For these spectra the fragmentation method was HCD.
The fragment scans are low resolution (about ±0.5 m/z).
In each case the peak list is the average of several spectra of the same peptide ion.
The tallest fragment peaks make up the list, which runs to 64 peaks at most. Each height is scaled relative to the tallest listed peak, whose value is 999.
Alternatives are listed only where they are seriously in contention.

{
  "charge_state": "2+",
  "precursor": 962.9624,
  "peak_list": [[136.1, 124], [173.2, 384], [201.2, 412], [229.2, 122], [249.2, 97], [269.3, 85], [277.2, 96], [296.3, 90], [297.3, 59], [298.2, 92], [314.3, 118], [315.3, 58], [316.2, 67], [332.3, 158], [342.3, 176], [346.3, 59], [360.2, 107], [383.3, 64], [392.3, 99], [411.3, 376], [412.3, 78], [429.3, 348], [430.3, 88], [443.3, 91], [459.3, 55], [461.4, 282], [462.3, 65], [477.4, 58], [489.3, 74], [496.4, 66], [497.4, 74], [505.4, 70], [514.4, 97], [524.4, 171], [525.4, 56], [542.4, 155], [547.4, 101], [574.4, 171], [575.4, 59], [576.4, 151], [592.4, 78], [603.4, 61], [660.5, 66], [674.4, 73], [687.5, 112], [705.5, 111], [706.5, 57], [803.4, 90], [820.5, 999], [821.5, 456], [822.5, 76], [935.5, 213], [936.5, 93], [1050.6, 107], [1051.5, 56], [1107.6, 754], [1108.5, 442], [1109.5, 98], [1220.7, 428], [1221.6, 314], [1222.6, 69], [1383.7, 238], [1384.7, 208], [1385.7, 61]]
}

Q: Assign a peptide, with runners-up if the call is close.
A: SLLDLYIGDDPFDENAK
Confidence: near certain, 99%

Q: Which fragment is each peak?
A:
332.3,y3 +NAK
461.4,y4 +E
576.4,y5 +D
820.5,y7 +PF
935.5,y8 +D
1050.6,y9 +D
1107.6,y10 +G
1220.7,y11 +I
1383.7,y12 +Y
201.2,b2 +SL
314.3,b3 +L
429.3,b4 +D
542.4,b5 +L
705.5,b6 +Y
443.3,y4-H2O
803.4,y7-NH3
459.3,y8-H2O(2+)
296.3,b3-H2O
411.3,b4-H2O
524.4,b5-H2O
687.5,b6-H2O
173.2,a2
514.4,a5
136.1,imm. Y
430.3,b4 iso1
462.3,y4 iso1
821.5,y7 iso1
936.5,y8 iso1
1051.5,y9 iso1
1108.5,y10 iso1
1221.6,y11 iso1
1384.7,y12 iso1